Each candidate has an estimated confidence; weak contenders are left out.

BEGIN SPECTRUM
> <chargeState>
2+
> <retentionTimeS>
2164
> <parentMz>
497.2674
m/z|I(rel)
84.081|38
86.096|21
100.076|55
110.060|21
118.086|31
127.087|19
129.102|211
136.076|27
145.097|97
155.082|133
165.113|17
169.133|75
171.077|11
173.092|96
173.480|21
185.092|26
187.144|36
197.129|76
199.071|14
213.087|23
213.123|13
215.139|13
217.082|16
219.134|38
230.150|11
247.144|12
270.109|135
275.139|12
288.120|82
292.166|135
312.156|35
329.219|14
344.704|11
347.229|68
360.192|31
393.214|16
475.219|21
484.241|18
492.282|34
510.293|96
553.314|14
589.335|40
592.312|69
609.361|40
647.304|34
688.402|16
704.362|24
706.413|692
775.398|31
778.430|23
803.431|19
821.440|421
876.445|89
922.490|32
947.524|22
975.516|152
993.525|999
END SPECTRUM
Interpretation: ATDPVYKTV
Match confidence: 0.99
Elemental formula: C45H72N10O15 | Mass error: +2.4 ppm | Organism: Homo sapiens | Neutral mass: 992.520 Da
Assigned peaks: 84.081 imm. K-17, 100.076 y1-18, 118.086 y1, 136.076 imm. Y, 145.097 a2, 155.082 b2-18, 169.133 int PV-28, 173.092 b2, 185.092 int DP-28, 197.129 int PV, 199.071 int TD-18, 213.087 int DP, 217.082 int TD, 219.134 y2, 230.150 int KT, 270.109 b3-18, 288.120 b3, 292.166 int YK, 312.156 int DPV, 329.219 y3-18, 344.704 y6-18^2+, 347.229 y3, 360.192 int PVY, 393.214 int YKT, 475.219 int DPVY, 484.241 b5, 492.282 y4-18, 510.293 y4, 589.335 int PVYKT, 609.361 y5, 647.304 b6, 688.402 y6-18, 706.413 y6, 775.398 b7, 803.431 y7-18, 821.440 y7, 876.445 b8, 922.490 y8, 993.525 precursor

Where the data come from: In terms of species, the sample is from Homo sapiens. The sample: run type: fraction series; strain: SK-N-MC expressing HLA-A*02:01; material: cells; health: Ewing sarcoma; treatment: untreated; extract: HLA class I peptides (bb7.2 immunoprecipitation); fraction: 3. Keep in mind that nobody digested this sample with a protease before measuring it. The mass spectrometer was Orbitrap Fusion.